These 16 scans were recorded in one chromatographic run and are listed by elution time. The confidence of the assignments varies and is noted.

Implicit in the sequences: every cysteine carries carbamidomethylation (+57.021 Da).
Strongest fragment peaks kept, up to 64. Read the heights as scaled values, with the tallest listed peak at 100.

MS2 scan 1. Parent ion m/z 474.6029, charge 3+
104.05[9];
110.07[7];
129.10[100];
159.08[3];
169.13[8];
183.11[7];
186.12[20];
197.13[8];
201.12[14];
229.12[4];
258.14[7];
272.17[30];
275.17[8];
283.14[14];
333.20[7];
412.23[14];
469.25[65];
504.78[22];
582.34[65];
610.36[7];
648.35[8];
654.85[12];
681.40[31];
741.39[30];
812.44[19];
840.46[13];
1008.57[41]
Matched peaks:
m/z 275.17: y2
m/z 412.23: y3
m/z 469.25: y4
m/z 582.34: y5
m/z 681.40: y6
m/z 812.44: y7
m/z 1008.57: y9
m/z 504.78: y9 2+
m/z 654.85: y12 2+
m/z 229.12: b2
m/z 610.36: b6
m/z 741.39: b7
m/z 840.46: b8
m/z 129.10: y1-H2O
m/z 201.12: a2
m/z 258.14: a3
m/z 169.13: int. PV-CO
m/z 186.12: int. GK
m/z 197.13: int. PV
m/z 104.05: immonium M
m/z 110.07: immonium H
What it could be:
#1 LDGKPVMVIGHQK 0.99
Modifications: none
Formula: C63H108N18O17S
Taxon: Pseudomonas putida
Neutral mass: 1420.787 Da

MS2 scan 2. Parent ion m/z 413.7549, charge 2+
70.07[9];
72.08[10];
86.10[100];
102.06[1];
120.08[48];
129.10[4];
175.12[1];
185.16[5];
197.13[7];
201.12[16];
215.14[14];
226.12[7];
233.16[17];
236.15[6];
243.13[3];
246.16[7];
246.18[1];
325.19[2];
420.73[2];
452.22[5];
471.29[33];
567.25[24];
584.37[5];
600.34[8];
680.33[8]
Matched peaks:
m/z 246.18: y2
m/z 471.29: y4
m/z 236.15: y4 2+
m/z 584.37: y5
m/z 243.13: b2
m/z 129.10: y1-H2O
m/z 102.06: a1
m/z 215.14: a2
m/z 226.12: int. PQ
m/z 325.19: int. PQV
m/z 70.07: immonium P
m/z 72.08: immonium V
m/z 86.10: immonium L/I
What it could be:
#1 EILPQVK 0.75
Neutral mass: 825.495 Da

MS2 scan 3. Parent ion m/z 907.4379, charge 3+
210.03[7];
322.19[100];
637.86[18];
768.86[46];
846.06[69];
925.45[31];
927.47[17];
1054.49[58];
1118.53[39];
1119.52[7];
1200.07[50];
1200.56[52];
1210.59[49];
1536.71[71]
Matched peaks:
m/z 925.45: y7
m/z 1054.49: y8
m/z 1210.59: y10
m/z 1536.71: y13
m/z 768.86: y13 2+
m/z 1118.53: y20 2+
m/z 1200.07: y21 2+
m/z 846.06: y22 3+
m/z 322.19: b3
m/z 927.47: b9
What it could be:
#1 AIHYSNAGIKEPNDGVESYSLHYR 0.90
Modifications: none
Formula: C120H178N34O39
Taxon: Pseudomonas putida
Neutral mass: 2719.292 Da

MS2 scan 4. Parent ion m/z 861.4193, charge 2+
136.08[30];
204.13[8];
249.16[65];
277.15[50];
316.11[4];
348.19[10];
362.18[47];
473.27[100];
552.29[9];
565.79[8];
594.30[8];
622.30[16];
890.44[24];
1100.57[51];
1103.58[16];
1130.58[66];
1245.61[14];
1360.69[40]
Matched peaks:
m/z 204.13: y2
m/z 473.27: y5
m/z 1130.58: y11
m/z 565.79: y11 2+
m/z 1245.61: y12
m/z 277.15: b2
m/z 348.19: b3
m/z 249.16: a2
m/z 316.11: int. AED
m/z 136.08: immonium Y
What it could be:
#1 LYAEDPANDFLPATGK 0.90
Modifications: none
Formula: C78H116N18O26
Taxon: Pseudomonas putida
Neutral mass: 1720.824 Da

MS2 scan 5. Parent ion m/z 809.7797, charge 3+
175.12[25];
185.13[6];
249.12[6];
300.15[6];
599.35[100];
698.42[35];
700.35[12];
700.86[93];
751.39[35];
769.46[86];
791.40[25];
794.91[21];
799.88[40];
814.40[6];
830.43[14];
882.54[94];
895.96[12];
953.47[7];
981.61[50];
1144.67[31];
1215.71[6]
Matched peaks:
m/z 175.12: y1
m/z 599.35: y5
m/z 698.42: y6
m/z 769.46: y7
m/z 882.54: y8
m/z 981.61: y9
m/z 1144.67: y10
m/z 1215.71: y11
m/z 185.13: b2
m/z 300.15: b3
m/z 814.40: b8
What it could be:
#1 AIDAKDAEKAQAAYVLAVPVIDR 0.99
Modifications: none
Formula: C108H179N29O34
Taxon: Pseudomonas putida
Neutral mass: 2426.317 Da

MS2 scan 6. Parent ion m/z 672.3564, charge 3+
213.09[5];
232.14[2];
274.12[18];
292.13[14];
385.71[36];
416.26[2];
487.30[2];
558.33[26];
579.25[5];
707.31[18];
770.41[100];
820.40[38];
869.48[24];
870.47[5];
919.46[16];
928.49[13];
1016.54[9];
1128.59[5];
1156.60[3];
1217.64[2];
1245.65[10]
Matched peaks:
m/z 232.14: y2
m/z 416.26: y4
m/z 487.30: y5
m/z 558.33: y6
m/z 770.41: y8
m/z 385.71: y8 2+
m/z 928.49: y10
m/z 869.48: b7
m/z 1016.54: b8
m/z 1245.65: b11
m/z 1128.59: y12-H2O
m/z 1156.60: b10-H2O
m/z 213.09: int. PD
What it could be:
#1 VELREELFASAPDAAALGR 0.90
Modifications: none
Formula: C88H143N25O29
Taxon: Pseudomonas putida
Neutral mass: 2014.047 Da

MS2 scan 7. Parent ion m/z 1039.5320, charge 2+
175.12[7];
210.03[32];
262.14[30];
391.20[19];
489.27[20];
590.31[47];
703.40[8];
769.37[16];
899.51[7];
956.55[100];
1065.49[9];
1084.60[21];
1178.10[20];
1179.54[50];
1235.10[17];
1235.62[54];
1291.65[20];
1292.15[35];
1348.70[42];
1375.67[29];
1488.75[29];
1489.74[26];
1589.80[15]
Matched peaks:
m/z 262.14: y2
m/z 489.27: y5
m/z 590.31: y6
m/z 703.40: y7
m/z 899.51: y9
m/z 1065.49: b9
m/z 1179.54: b10
m/z 1375.67: b12
m/z 1488.75: b13
m/z 1589.80: b14
What it could be:
#1 AIRDGEFFENPVLTGAVDK 0.90
Modifications: none
Formula: C93H144N24O30
Taxon: Pseudomonas putida
Neutral mass: 2077.049 Da

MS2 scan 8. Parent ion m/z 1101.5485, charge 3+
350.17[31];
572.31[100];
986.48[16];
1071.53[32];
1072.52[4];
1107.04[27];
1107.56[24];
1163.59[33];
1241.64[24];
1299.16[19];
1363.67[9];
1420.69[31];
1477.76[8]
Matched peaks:
m/z 572.31: y5
m/z 986.48: y18 2+
m/z 1071.53: y20 2+
m/z 1107.04: y21 2+
m/z 1163.59: y22 2+
m/z 1241.64: y24 2+
m/z 1299.16: y25 2+
m/z 1363.67: y26 2+
m/z 1420.69: y27 2+
m/z 350.17: b3
m/z 1072.52: b10-H2O
What it could be:
#1 SVYLNEDGVLAGIRPGTPTVDCSTIDPQTAR 0.90
Modifications: only the fixed ones
Formula: C140H228N40O50S
Taxon: Pseudomonas putida
Neutral mass: 3301.624 Da

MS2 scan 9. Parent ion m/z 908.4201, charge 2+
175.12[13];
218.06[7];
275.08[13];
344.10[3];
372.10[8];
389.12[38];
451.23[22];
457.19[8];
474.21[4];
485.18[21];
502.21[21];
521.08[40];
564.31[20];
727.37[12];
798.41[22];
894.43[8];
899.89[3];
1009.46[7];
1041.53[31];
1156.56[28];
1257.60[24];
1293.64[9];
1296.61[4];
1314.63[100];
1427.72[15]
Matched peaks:
m/z 175.12: y1
m/z 451.23: y3
m/z 564.31: y4
m/z 727.37: y5
m/z 798.41: y6
m/z 1041.53: y9
m/z 1156.56: y10
m/z 1257.60: y11
m/z 1314.63: y12
m/z 1427.72: y13
m/z 218.06: b2
m/z 275.08: b3
m/z 389.12: b4
m/z 502.21: b5
m/z 1296.61: y12-H2O
m/z 372.10: b4-NH3
m/z 485.18: b5-NH3
m/z 474.21: a5
m/z 899.89: parent-NH3 2+
What it could be:
#1 CGGNLGTDGSVAYLFER 0.99
Modifications: only the fixed ones
Formula: C77H118N22O27S
Taxon: Pseudomonas putida
Neutral mass: 1814.826 Da

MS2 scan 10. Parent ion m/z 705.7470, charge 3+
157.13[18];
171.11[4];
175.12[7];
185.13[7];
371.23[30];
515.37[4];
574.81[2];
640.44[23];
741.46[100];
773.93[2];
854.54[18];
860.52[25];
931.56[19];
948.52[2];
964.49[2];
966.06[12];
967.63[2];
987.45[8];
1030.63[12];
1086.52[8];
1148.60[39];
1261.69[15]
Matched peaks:
m/z 175.12: y1
m/z 515.37: y4
m/z 741.46: y6
m/z 371.23: y6 2+
m/z 854.54: y7
m/z 967.63: y8
m/z 773.93: y14 2+
m/z 966.06: y18 2+
m/z 185.13: b2
m/z 948.52: b10
m/z 1148.60: b12
m/z 574.81: b12 2+
m/z 1261.69: b13
m/z 157.13: a2
What it could be:
#1 AISIALHGNAAEILPELVKR 0.90
Modifications: none
Formula: C95H163N27O27
Taxon: Pseudomonas putida
Neutral mass: 2114.219 Da
Probably co-isolated: GIEEQMKNGVVAGYPLIGLK/3 at m/z 706.05, with b2 171.11, y6 640.44, y8 860.52, y9 931.56, y10 1030.63, b10 1086.52

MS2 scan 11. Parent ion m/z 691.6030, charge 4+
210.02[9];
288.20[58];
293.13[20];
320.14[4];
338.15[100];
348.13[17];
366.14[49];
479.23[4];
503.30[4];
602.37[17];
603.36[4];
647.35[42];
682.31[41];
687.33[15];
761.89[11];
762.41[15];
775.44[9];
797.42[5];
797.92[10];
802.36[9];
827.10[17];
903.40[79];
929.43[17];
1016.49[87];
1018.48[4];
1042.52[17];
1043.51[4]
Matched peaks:
m/z 288.20: y2
m/z 647.35: y5
m/z 775.44: y6
m/z 761.89: y13 2+
m/z 797.42: y14 2+
m/z 929.43: b9
m/z 1042.52: b10
What it could be:
#1 DAVTDRVDGLQAGADDYLLKPFDLR 0.90
Modifications: none
Formula: C121H191N33O41
Taxon: Pseudomonas putida
Neutral mass: 2762.383 Da

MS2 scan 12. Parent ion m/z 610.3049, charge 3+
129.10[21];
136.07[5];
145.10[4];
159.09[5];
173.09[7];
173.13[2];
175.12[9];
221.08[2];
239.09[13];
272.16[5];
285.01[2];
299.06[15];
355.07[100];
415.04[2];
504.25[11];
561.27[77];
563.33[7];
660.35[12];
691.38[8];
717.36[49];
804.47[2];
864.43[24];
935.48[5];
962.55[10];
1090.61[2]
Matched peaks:
m/z 175.12: y1
m/z 504.25: y4
m/z 561.27: y5
m/z 660.35: y6
m/z 717.36: y7
m/z 864.43: y8
m/z 935.48: y9
What it could be:
#1 MSNTLFSLAFGVGSQNR 0.90
Modifications: none
Formula: C79H125N23O25S
Taxon: Pseudomonas putida
Neutral mass: 1827.893 Da
Probably co-isolated: TAVLQNIQGTLQFLQR/3 at m/z 610.68, with b2 173.09, b3 272.16, y4 563.33, y8 962.55, y9 1090.61

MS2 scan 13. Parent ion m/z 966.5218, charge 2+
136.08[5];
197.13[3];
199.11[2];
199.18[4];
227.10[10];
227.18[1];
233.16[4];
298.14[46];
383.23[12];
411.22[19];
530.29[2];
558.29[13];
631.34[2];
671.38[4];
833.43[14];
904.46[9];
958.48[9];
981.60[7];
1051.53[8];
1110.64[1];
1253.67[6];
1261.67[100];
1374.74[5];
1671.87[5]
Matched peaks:
m/z 833.43: y7
m/z 904.46: y8
m/z 1051.53: y9
m/z 1261.67: y11
m/z 631.34: y11 2+
m/z 1374.74: y12
m/z 1671.87: y15
m/z 558.29: b5
m/z 671.38: b6
m/z 233.16: a2
m/z 530.29: a5
m/z 199.11: int. PE-CO
m/z 227.10: int. PE
m/z 298.14: int. PEA
m/z 411.22: int. IPEA
What it could be:
#1 FIPEALPLFAPNVNSFR 0.90
Modifications: none
Formula: C93H138N22O23
Taxon: Pseudomonas putida
Neutral mass: 1931.029 Da

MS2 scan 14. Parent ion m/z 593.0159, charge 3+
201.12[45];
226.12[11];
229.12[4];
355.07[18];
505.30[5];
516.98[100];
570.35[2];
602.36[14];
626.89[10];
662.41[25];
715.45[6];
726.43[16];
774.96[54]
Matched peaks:
m/z 570.35: y9 2+
m/z 626.89: y10 2+
m/z 662.41: y11 2+
m/z 726.43: y12 2+
m/z 774.96: y13 2+
m/z 516.98: y13 3+
m/z 229.12: b2
m/z 201.12: a2
m/z 226.12: int. PQ
What it could be:
#1 DLPQALKEVLERIPR 0.90
Modifications: none
Formula: C79H137N23O23
Taxon: Pseudomonas putida
Neutral mass: 1776.026 Da

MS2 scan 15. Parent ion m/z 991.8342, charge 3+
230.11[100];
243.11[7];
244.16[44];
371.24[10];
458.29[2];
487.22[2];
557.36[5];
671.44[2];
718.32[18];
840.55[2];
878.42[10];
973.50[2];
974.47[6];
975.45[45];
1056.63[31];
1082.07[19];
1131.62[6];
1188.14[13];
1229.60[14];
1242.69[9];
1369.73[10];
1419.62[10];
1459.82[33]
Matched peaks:
m/z 244.16: y2
m/z 458.29: y4
m/z 557.36: y5
m/z 840.55: y8
m/z 1056.63: y10
m/z 1242.69: y12
m/z 718.32: b7
m/z 1419.62: b14
What it could be:
#1 FMGPEGVGNDSISQIAQDASEGLLVTLPK 0.90
Modifications: none
Formula: C129H209N33O45S
Taxon: Pseudomonas putida
Neutral mass: 2972.481 Da

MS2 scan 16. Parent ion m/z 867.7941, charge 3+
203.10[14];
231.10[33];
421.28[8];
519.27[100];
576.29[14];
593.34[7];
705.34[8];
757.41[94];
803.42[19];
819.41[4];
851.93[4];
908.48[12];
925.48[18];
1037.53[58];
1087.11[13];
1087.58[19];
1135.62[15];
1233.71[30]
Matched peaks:
m/z 519.27: y4
m/z 576.29: y5
m/z 803.42: y7
m/z 1037.53: y9
m/z 705.34: y13 2+
m/z 819.41: y15 2+
m/z 925.48: y17 2+
m/z 1087.11: y20 2+
m/z 1135.62: y21 2+
m/z 757.41: y21 3+
m/z 231.10: b2
m/z 203.10: a2
m/z 421.28: int. PPLI
What it could be:
#1 TETPPLILVLDGVTDPHNLGACLR 0.90
Modifications: only the fixed ones
Formula: C114H189N31O36S
Taxon: Pseudomonas putida
Neutral mass: 2600.360 Da

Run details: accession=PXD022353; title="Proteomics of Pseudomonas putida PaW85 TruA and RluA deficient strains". The sample was obtained from Pseudomonas putida KT2440. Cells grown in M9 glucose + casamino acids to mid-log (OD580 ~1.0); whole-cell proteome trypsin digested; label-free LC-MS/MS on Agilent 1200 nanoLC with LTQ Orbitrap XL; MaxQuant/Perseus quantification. The sample: strain: PaW85 (KT2440 isogenic); material: whole cells; genotype: truA deletion; medium: M9 glucose + casamino acids; time: mid-log phase. The proteins had been digested by trypsin. The experiment used LTQ Orbitrap XL as its mass spectrometer.